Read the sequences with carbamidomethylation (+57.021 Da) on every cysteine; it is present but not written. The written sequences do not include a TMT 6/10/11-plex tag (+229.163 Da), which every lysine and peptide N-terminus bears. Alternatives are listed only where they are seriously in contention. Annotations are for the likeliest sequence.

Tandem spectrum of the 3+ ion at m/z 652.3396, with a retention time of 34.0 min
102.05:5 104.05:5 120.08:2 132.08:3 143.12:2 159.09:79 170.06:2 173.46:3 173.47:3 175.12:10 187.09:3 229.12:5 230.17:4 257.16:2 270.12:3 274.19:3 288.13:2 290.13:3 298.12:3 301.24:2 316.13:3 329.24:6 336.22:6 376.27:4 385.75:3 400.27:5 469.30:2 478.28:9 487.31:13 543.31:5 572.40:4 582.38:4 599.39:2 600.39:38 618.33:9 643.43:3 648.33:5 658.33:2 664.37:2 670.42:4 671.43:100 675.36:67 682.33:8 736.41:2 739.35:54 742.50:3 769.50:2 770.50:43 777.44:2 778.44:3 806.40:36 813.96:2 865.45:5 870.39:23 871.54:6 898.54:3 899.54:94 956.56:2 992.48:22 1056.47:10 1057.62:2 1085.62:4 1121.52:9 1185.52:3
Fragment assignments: 175.12 = y1; 274.19 = y2; 478.28 = y4; 682.33 = y6; 739.35 = y7; 870.39 = y8; 1056.47 = y9; 1185.52 = y10; 329.24 = b1; 400.27 = b2; 487.31 = b3; 600.39 = b4; 671.43 = b5; 770.50 = b6; 899.54 = b7; 1085.62 = b8; 257.16 = y2-NH3; 618.33 = y6-CH4SO; 675.36 = y7-CH4SO; 806.40 = y8-CH4SO; 992.48 = y9-CH4SO; 1121.52 = y10-CH4SO; 469.30 = b3-H2O; 582.38 = b4-H2O; 301.24 = a1; 572.40 = a4; 643.43 = a5; 742.50 = a6; 871.54 = a7; 1057.62 = a8; 229.12 = int(VE); 288.13 = int(EW-CO); 298.12 = int(EW-H2O); 316.13 = int(EW); 102.05 = immonium E; 104.05 = immonium M; 120.08 = immonium F; 159.09 = immonium W; 230.17 = intact tag
Putative peptide: VASLAVEWMGGM(+15.99)GFVR (confident, 99%)
PTMs: oxidation on M12; Formula: C85[13C]4H140N21[15N]O23S2; Monoisotopic mass: 1954.0008 Da; Explained intensity: 90%; Bonds covered: 13 of 15; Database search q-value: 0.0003; From protein: Short/branched chain specific acyl-CoA dehydrogenase, mitochondrial (CTHT_0037110, G0S7P9); Precursor neutral mass: 1953.997 Da; Residues the ladder does not order: G11-M12, G13-F14

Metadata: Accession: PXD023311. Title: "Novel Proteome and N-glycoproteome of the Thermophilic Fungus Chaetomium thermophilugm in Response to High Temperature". The sample was sourced from Thermochaetoides thermophila. Sample details: strain: CGMCC 3.17990; material: mycelium; medium: CCM medium; time: 3 days growth; temperature: 30, 50 and 55 °C mixed in one TMT set; fraction: 17. The proteins had been digested by trypsin. Instrument = Q Exactive Plus; fragmentation = HCD.